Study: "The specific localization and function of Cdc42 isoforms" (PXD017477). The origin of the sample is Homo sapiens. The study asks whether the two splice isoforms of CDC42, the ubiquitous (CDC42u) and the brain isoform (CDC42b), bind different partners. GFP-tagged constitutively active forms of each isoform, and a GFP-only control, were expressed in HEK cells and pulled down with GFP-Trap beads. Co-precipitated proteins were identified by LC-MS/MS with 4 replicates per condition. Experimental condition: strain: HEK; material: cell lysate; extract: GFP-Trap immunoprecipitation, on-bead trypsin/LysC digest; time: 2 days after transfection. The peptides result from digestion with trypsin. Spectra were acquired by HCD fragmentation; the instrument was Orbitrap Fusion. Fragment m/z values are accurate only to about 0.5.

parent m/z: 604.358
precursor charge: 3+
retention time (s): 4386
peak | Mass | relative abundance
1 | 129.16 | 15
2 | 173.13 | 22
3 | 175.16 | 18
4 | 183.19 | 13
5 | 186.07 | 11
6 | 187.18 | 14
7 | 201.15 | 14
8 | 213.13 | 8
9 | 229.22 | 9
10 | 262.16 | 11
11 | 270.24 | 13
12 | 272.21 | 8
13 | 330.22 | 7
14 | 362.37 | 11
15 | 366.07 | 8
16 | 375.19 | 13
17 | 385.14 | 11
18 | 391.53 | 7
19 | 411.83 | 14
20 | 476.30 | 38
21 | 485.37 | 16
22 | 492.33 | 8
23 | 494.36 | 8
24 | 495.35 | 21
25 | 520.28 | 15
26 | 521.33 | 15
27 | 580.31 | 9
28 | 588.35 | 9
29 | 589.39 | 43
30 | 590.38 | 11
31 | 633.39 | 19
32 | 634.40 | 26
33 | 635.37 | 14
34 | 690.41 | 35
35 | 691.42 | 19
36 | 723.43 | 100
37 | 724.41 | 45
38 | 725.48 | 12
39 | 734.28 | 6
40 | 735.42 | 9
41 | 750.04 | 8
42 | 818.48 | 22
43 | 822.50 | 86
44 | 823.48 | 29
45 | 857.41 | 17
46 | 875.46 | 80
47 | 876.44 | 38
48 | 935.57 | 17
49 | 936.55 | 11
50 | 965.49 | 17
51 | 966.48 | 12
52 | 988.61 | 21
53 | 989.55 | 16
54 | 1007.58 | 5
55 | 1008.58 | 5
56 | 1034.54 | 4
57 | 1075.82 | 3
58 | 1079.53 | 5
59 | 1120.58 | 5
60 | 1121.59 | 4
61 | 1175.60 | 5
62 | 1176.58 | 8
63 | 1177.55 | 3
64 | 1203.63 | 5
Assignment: RLPGAIDVIGQTITISR selected as M+1
Match confidence: probable, 90%
Other contenders: n/a
Mods: none
Molecular formula: C79H140N24O24
Explained intensity: 65%
Measured neutral mass: 1810.052 Da (M+1 peak)
Annotated peaks: a1 = 129.16 | y1 = 175.16 | b4(2+) = 213.13 | y2 = 262.16 | b2 = 270.24 | b7(2+) = 362.37 | y3 = 375.19 | b8(2+) = 411.83 | y4 = 476.30 | b5 = 495.35 | y5 = 589.39 | y6 = 690.41 | y6 13C = 691.42 | b7 = 723.43 | b7 13C = 724.41 | y7 = 818.48 | b8 = 822.50 | b8 13C = 823.48 | y8 = 875.46 | y8 13C = 876.44 | b9 = 935.57 | b9 13C = 936.55 | y9 = 988.61 | y9 13C = 989.55 | b11 = 1120.58 | b11 13C = 1121.59 | b12-H2O = 1203.63